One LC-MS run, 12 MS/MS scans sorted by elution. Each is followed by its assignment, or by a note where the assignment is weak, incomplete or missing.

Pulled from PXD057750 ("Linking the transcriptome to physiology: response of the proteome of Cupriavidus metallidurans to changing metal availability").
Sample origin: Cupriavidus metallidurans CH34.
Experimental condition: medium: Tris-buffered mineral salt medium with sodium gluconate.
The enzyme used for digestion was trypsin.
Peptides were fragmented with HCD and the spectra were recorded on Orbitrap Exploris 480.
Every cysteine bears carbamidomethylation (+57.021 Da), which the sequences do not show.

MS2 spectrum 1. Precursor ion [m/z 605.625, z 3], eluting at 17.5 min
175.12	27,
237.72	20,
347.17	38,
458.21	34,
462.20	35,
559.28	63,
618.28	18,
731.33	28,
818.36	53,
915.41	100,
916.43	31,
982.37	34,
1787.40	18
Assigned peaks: y1 175.12; y5 559.28; y7 731.33; y8 818.36; y9 915.41; y9++ 458.21
Putative IDs:
1) KQGAQASASAPSGDSPAER (high)
Molecular formula: C72H119N25O30
From protein: DNA ligase (ligA, Q1LNG5)

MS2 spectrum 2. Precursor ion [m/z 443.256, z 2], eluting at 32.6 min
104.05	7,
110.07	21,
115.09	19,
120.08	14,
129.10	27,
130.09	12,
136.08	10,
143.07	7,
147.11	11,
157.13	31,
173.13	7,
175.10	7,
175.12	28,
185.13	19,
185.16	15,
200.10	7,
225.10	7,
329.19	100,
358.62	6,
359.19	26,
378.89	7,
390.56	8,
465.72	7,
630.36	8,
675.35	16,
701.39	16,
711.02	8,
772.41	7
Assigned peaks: y1 147.11; y3 359.19; y6 630.36; y7 701.39; y8 772.41; b2 185.13; y1-H2O 129.10; y1-NH3 130.09; a2 157.13; internal-AAG 200.10
Putative IDs:
1) LAAGLTPDK (high)
Molecular formula: C39H68N10O13
From protein: Exopolyphosphatase (ppx, Q1LLC0)

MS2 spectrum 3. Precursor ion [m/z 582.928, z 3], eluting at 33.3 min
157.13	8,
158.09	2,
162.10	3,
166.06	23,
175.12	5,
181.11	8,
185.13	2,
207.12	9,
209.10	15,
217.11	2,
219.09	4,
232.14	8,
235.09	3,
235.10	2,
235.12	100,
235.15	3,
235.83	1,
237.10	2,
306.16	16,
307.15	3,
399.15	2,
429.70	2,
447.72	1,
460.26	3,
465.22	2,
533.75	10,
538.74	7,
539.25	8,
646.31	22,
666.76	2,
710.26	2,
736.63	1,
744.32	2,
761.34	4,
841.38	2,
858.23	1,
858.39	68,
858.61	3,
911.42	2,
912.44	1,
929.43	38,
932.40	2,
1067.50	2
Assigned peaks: -
Putative IDs: no reliable match

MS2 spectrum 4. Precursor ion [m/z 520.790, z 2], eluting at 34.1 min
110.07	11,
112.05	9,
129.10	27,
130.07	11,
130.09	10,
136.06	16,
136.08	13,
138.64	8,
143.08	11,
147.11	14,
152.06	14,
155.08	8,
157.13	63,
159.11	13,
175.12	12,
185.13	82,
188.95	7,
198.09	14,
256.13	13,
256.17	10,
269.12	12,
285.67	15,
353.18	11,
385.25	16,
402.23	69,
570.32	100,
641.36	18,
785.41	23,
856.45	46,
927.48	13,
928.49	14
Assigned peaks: y1 175.12; y8 856.45; y9 927.48; b2 185.13; a2 157.13; y9 isotope 928.49
Putative IDs:
1) IALPVGDAER (low)

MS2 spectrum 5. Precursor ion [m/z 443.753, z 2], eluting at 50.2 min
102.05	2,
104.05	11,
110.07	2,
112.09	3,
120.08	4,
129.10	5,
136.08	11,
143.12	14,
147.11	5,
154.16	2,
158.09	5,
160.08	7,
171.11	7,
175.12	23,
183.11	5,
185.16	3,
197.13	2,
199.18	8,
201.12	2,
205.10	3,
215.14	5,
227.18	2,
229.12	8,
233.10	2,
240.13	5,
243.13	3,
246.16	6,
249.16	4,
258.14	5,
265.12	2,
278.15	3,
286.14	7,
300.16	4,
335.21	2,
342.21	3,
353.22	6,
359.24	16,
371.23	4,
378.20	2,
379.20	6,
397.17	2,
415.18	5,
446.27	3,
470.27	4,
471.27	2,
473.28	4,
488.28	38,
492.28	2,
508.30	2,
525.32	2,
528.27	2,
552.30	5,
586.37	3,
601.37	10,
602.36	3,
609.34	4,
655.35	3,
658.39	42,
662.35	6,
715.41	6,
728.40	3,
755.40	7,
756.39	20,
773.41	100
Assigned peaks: y1 175.12; y3 359.24; y5 601.37; b2 171.11; b3 286.14; b4 415.18; b5 528.27; y1-NH3 158.09; y3-NH3 342.21; b4-H2O 397.17; a2 143.12; a3 258.14; imm. E 102.05; imm. R-NH3 112.09
Putative IDs:
1) VADELALR (low)

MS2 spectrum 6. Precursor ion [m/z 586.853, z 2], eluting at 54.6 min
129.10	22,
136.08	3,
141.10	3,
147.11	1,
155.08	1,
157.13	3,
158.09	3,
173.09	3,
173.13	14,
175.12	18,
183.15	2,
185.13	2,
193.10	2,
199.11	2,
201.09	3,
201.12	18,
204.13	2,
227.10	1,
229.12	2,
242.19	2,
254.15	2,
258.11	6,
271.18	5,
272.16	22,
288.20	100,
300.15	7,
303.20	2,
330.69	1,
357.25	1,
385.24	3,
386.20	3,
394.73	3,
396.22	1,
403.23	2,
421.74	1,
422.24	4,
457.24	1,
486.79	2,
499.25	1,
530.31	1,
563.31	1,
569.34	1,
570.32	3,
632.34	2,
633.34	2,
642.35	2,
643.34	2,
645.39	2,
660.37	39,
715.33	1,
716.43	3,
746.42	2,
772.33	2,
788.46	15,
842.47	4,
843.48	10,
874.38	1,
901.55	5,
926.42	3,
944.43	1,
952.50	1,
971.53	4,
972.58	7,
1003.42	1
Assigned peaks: -
Putative IDs: unknown

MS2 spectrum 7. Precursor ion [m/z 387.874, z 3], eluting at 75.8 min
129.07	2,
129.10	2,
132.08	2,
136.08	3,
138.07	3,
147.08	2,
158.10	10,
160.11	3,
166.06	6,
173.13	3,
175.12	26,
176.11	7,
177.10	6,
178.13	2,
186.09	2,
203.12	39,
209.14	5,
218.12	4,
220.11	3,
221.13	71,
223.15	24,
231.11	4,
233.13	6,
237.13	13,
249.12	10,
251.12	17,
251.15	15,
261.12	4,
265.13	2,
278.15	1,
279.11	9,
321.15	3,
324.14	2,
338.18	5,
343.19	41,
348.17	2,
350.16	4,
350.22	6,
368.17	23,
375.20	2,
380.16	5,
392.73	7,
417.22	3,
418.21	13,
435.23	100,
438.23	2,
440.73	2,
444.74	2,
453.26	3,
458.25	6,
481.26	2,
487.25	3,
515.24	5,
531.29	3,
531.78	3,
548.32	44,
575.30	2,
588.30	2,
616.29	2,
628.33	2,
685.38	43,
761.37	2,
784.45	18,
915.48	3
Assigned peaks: y4 438.23; y5 575.30; y6 761.37; y1-H2O 129.10; a2 147.08
Putative IDs:
1) SSLLWHFGSK (low)
Likely interfering peptide: TFMVHIPYR (3+), giving y1 175.12; b2 249.12; y2 338.18; b3 380.16; y3 435.23; y4 548.32; b5 616.29; y5 685.38; y6 784.45; y7 915.48

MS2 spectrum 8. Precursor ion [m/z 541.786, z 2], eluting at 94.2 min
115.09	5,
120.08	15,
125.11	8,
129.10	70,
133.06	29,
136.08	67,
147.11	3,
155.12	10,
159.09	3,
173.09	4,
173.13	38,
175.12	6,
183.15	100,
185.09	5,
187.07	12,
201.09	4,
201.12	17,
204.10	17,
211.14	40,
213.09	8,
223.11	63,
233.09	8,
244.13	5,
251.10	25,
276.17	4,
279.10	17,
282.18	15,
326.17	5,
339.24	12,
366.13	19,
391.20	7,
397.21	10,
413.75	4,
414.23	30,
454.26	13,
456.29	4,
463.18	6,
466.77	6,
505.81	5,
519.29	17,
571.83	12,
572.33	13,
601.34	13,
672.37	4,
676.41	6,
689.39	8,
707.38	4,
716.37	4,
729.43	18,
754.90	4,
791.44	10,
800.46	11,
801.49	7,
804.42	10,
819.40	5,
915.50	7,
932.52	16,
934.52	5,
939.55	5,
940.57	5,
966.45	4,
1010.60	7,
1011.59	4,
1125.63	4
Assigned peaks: y1 175.12; y5 676.41; y6 791.44; imm. F 120.08; imm. Y 136.08
Putative IDs:
1) AGYDFLQLR (low)

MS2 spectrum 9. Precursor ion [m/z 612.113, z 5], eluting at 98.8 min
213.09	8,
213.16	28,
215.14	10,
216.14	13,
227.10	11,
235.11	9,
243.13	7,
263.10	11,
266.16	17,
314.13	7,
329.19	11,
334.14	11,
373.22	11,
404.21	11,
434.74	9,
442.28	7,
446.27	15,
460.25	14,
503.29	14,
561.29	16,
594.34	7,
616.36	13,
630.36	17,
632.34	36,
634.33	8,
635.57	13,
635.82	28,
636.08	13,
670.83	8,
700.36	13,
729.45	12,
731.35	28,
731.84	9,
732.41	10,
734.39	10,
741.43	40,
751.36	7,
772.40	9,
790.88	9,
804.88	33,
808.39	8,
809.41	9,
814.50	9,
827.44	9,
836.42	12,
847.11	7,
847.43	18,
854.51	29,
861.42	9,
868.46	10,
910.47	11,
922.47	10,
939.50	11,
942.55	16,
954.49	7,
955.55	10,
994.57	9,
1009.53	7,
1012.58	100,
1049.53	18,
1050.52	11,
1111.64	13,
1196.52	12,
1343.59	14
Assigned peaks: y4 446.27; y5 561.29; y6 632.34; y8 868.46; y8++ 434.74; y9 939.50; y14++ 734.39; y20++ 1049.53; y24+++ 847.11; y9-NH3 922.47; b20-H2O++ 1050.52
Putative IDs:
1) LAAFDPESKPFSLGEKDADVAHVADLSAR (high)
Molecular formula: C135H210N36O45
From protein: Polyphosphate kinase-2-related domain-containing protein (Rmet_0152, Q1LS38)

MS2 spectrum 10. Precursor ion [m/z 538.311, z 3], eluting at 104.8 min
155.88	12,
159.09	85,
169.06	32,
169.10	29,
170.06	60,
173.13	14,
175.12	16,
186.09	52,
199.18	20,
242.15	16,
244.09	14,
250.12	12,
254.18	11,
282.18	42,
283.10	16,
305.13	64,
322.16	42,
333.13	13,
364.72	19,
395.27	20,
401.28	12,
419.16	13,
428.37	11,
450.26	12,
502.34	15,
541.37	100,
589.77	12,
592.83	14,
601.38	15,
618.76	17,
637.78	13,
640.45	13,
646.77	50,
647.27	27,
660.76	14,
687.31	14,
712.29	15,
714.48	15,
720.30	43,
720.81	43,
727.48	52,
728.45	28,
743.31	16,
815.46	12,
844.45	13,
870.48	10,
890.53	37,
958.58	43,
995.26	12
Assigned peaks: y5 601.38; y6 714.48; y8 958.58; b2 186.09; y10-NH3++ 592.83; b2-NH3 169.06
Putative IDs:
1) GQLLQDPFLNALRK (moderate)

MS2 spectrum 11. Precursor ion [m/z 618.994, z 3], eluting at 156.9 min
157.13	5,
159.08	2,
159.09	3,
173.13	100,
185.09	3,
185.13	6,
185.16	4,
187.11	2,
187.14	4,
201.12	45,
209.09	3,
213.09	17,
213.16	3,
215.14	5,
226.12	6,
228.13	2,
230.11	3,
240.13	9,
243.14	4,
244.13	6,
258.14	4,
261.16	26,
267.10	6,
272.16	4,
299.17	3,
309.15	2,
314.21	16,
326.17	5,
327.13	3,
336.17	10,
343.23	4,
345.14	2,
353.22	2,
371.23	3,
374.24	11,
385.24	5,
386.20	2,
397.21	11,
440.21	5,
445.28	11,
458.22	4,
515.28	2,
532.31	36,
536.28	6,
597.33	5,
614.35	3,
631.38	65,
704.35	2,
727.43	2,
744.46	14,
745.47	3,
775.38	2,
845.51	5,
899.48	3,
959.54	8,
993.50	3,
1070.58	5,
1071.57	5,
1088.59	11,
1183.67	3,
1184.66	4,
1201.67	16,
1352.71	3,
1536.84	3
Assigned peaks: -
Putative IDs: unassigned

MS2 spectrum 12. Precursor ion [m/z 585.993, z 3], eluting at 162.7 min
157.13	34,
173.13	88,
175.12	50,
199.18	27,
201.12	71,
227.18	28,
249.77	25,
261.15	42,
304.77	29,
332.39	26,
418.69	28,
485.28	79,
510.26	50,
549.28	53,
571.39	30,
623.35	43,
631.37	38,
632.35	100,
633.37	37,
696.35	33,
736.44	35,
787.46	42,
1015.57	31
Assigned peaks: -
Putative IDs: no peptide assigned